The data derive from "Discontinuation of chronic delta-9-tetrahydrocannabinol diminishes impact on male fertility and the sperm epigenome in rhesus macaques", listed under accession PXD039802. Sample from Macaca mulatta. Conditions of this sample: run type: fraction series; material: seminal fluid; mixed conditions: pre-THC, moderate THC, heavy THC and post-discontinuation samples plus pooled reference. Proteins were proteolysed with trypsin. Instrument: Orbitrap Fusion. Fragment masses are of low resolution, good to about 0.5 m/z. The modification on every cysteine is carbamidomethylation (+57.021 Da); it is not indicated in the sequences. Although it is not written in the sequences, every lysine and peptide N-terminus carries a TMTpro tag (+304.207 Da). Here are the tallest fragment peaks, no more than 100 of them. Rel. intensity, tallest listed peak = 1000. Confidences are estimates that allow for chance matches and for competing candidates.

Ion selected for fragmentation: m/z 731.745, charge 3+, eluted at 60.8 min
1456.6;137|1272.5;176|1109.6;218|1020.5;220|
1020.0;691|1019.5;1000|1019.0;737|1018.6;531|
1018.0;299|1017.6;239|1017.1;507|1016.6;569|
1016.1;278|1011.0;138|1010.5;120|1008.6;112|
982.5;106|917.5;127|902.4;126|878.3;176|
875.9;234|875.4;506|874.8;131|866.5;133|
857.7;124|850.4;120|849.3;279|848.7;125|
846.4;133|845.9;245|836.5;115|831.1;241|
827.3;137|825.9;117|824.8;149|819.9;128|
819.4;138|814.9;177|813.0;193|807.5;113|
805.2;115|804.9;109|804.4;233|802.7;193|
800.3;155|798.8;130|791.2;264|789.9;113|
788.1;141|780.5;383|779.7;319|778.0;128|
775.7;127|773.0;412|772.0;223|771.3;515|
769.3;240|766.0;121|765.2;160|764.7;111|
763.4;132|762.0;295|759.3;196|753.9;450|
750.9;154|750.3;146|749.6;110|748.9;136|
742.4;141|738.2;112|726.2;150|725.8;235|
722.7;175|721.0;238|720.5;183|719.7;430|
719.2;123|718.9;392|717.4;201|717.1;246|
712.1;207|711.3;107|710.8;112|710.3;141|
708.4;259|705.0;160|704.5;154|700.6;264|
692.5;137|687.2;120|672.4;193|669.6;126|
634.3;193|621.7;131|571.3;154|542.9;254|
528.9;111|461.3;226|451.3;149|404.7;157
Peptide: KALYGTTSETATWR (almost certain)
Theoretical neutral mass: 2192.2087 Da
Share of listed intensity explained: 11%
Cleavages seen: 9 of 13
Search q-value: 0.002
From protein: Neprilysin (MME, F7H3Y6)
Protein positions: 396-409
Taxon: Macaca mulatta
Peaks accounted for: 634.3 is y5 | 763.4 is y6 | 1109.6 is y10 | 1272.5 is y11 | 1456.6 is y13 | 461.3 is b3^2 | 542.9 is b4^2 | 571.3 is b5^2 | 672.4 is b7^2 | 831.1 is b10^2 | 866.5 is b11^2 | 780.5 is b9^2 or a2